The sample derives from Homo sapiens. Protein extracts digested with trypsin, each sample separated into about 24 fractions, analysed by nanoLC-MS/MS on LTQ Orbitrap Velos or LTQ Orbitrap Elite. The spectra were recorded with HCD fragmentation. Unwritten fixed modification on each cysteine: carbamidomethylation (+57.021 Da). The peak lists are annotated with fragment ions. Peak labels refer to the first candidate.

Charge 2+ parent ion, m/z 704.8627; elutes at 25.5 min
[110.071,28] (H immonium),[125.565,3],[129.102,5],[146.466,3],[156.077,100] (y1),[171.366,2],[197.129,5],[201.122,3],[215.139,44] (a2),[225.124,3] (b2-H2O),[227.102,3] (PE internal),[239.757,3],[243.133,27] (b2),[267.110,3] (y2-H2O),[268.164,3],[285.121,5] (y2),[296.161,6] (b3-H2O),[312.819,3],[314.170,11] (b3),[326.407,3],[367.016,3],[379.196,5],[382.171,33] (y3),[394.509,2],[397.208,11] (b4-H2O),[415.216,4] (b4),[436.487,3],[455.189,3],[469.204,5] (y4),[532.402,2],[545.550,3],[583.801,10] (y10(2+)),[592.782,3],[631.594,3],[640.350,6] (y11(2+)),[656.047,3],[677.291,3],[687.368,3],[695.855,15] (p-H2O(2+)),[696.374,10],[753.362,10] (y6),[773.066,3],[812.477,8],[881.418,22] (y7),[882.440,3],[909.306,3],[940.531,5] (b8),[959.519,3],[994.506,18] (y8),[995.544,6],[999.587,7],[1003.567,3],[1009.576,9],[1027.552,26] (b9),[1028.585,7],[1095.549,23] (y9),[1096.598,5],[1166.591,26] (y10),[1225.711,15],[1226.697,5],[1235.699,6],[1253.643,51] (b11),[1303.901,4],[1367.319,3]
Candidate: ELATLQRQSPEH
Estimated confidence: secure, 99%
Alternative assignments: n/a
Modifications: none; Monoisotopic mass: 1407.7106 Da; Error: +0.1 ppm; Cleavages seen: 10 of 11; Protein: Ras GTPase-activating-like protein IQGAP1 (IQGAP1, P46940); Position in protein: 432-443; Precursor neutral mass: 1407.711 Da; Residues the ladder does not order: R7-Q8